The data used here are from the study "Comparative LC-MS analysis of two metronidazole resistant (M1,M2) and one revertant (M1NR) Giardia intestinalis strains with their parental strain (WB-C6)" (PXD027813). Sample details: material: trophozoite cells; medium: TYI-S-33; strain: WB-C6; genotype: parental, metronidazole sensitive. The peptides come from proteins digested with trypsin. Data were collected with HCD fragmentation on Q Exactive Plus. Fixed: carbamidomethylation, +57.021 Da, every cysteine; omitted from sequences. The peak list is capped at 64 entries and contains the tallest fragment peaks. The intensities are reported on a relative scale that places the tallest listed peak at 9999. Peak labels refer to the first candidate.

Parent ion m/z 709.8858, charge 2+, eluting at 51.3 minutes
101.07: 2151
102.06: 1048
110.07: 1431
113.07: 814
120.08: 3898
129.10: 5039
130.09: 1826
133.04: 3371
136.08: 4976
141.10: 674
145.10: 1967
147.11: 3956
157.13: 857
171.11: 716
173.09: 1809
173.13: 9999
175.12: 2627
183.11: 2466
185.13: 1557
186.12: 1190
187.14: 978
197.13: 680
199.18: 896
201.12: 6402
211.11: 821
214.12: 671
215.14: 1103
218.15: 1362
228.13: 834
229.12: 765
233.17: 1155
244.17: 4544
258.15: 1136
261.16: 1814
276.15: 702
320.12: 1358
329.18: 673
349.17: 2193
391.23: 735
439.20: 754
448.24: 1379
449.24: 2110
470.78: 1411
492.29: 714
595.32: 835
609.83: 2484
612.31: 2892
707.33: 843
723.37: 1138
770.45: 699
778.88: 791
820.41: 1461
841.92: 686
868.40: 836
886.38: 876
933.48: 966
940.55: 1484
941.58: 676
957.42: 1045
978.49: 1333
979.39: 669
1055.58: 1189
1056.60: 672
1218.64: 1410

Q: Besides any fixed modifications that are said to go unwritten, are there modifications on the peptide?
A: No.

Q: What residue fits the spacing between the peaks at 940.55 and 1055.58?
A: That is a gap of 115.03, so it matches aspartate (D) (residue mass 115.03).

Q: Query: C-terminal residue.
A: Lysine [K].

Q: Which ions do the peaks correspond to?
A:
101.07: Q immonium
102.06: E immonium
129.10: y1-H2O
130.09: y1-NH3
136.08: Y immonium
147.11: y1
173.13: a2
183.11: b2-H2O
201.12: b2
258.15: y2-H2O
276.15: y2
470.78: y8^2
609.83: y10^2
770.45: y6
933.48: b8
940.55: y8
1055.58: y9
1218.64: y10

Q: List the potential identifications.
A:
* SIYDGIQRPLEK, 0.99